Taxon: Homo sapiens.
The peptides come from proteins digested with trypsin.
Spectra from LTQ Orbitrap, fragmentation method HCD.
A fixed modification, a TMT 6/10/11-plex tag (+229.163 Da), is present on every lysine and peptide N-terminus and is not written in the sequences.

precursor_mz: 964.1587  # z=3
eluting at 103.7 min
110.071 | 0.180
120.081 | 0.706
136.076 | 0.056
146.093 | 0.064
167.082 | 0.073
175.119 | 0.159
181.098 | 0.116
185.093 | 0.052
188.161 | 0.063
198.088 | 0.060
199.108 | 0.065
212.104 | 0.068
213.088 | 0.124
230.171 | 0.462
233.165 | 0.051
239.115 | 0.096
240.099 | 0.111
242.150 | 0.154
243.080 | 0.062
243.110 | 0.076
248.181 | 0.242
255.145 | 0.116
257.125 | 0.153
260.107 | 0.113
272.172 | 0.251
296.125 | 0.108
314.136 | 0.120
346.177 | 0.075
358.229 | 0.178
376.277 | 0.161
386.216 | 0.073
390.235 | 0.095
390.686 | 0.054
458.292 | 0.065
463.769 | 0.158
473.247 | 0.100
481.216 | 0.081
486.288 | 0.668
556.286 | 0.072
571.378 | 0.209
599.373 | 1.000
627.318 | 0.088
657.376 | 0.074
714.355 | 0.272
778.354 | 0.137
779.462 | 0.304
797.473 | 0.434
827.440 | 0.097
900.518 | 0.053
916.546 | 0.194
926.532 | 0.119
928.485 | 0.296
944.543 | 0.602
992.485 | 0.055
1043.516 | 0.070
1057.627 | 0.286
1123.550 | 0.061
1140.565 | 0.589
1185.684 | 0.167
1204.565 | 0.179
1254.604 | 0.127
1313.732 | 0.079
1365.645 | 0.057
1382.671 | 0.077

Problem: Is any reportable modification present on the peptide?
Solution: Yes. Modification entry: oxidation on M19.

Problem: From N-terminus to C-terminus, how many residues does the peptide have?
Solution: 23 residues.

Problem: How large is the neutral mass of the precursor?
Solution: (m/z − 1.00728) × 3 = 2889.454 Da.

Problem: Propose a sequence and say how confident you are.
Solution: QQLPTFLQQMQNPDTLSAM[+15.9949]SNPR
Match probability: 90%

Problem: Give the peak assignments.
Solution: imm(F) (120.081), y1 (175.119), PT-18 internal (181.098), PD-28 internal (185.093), PT internal (199.108), NP internal (212.104), PD internal (213.088), intact tag (230.171), QL internal (242.150), QN internal (243.110), y2-17 (255.145), QQ internal (257.125), QM internal (260.107), y2 (272.172), PDT-18 internal (296.125), PDT internal (314.136), PTF internal (346.177), b1 (358.229), y3 (386.216), a2 (458.292), y4 (473.247), b2 (486.288), y5-64 (556.286), a3 (571.378), b3 (599.373), y6-64 (627.318), y7-64 (714.355), y7 (778.354), b5-18 (779.462), b5 (797.473), y8-64 (827.440), a6 (916.546), b6-18 (926.532), y9-64 (928.485), b6 (944.543), y9 (992.485), y10-64 (1043.516), b7 (1057.627), y11-64 (1140.565), b8 (1185.684), y11 (1204.565), y12-64 (1254.604), y13-64 (1382.671)

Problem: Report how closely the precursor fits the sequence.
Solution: Theoretical m/z = 964.1511, thus error = +7.8 ppm.